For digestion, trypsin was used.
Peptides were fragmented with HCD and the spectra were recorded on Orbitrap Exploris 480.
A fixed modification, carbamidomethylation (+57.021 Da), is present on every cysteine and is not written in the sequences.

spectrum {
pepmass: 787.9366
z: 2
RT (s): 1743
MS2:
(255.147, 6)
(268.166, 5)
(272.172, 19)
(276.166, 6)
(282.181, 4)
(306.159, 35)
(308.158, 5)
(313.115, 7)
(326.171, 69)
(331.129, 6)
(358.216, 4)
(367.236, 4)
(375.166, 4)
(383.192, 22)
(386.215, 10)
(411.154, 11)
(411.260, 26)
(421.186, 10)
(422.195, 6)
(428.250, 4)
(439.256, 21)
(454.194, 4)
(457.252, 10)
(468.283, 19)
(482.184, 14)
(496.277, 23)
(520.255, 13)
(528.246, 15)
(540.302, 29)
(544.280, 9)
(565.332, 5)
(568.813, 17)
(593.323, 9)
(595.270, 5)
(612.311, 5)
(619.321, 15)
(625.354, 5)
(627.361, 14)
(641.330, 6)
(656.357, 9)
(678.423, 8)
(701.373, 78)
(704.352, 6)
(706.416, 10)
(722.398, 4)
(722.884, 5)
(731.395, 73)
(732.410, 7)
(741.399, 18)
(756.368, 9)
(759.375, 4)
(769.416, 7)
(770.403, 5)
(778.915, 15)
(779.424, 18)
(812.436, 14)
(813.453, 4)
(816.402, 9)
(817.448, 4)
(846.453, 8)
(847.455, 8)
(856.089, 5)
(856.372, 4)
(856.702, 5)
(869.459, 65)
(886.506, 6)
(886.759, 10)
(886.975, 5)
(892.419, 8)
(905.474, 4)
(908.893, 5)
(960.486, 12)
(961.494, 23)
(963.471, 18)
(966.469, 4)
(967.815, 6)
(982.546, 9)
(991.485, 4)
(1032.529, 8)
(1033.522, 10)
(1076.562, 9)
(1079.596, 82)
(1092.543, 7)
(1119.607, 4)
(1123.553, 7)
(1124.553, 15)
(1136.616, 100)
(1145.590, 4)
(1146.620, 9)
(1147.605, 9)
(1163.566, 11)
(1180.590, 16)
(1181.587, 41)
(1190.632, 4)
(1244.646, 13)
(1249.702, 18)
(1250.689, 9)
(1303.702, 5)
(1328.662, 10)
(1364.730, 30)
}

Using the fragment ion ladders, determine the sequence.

A neutral mass of 1573.859 Da follows from the precursor at m/z 787.9366 with charge 2+.

y series read C-terminus first; origin at water plus a proton (19.018):
y2 272.172: +253.154 = perhaps P + R (order unknown)
y3 386.215: +114.043 = N
y4 457.252: +71.037 = A
y6 627.361: +170.109 = perhaps A + V, or G + L/I (order unknown)
y7 741.399: +114.038 = N
y8 812.436: +71.037 = A
y9 869.459: +57.023 = G
y10 982.546: +113.087 = L/I
y11 1079.596: +97.050 = P
y12 1136.616: +57.020 = G
y13 1249.702: +113.086 = L/I
y14 1364.730: +115.028 = D
MH+ exceeds the last y ion by 210.14, corresponding to perhaps L/I + P (order unknown)

The b-ion series, read from the N-terminus, with a start of 1.007 (one proton):
b? 326.171: +325.164 = a gap that this step does not resolve
b? 439.256: +113.085 = L/I
b? 496.277: +57.021 = G
b? 706.416: +210.139 = perhaps L/I + P (order unknown)
b? 1303.702: +597.286 = a gap that this step does not resolve
MH+ less water exceeds the last b ion by 253.15, corresponding to perhaps P + R (order unknown)

Together the steps give (210.14 Da)DLGPLGAN(170.109 Da)AN(253.154 Da), with each open stretch written as its mass. L is written for L/I.

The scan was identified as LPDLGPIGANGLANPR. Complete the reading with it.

LP accounts for the 210.14 gap (calc. 210.137).
GL accounts for the 170.109 gap (calc. 170.106).
PR accounts for the 253.154 gap (calc. 253.154).
Peptide mass: 1573.858 Da (calculated).

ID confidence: confident
Identified fragments: {"255.147": "y2-NH3", "268.166": "internal LGP", "272.172": "y2", "308.158": "b3-H2O", "326.171": "b3", "383.192": "internal PDLG", "386.215": "y3", "411.260": "a4", "439.256": "b4", "457.252": "y4", "468.283": "a5", "496.277": "b5", "540.302": "y11(2+)", "568.813": "y12(2+)", "625.354": "y13(2+)", "627.361": "y6", "678.423": "a7", "706.416": "b7", "722.884": "y15-NH3(2+)", "731.395": "y15(2+)", "741.399": "y7", "779.424": "parent-NH3(2+)", "812.436": "y8", "869.459": "y9", "982.546": "y10", "1079.596": "y11", "1136.616": "y12", "1249.702": "y13", "1303.702": "b14", "1364.730": "y14"}
Probable co-eluting peptide: GSTFGYNNLVVDMR (2+, m/z 786.88): y2 306.159, y3 421.186, y4 520.255, y5 619.321, y6 732.410, y7 846.453, y9 1123.553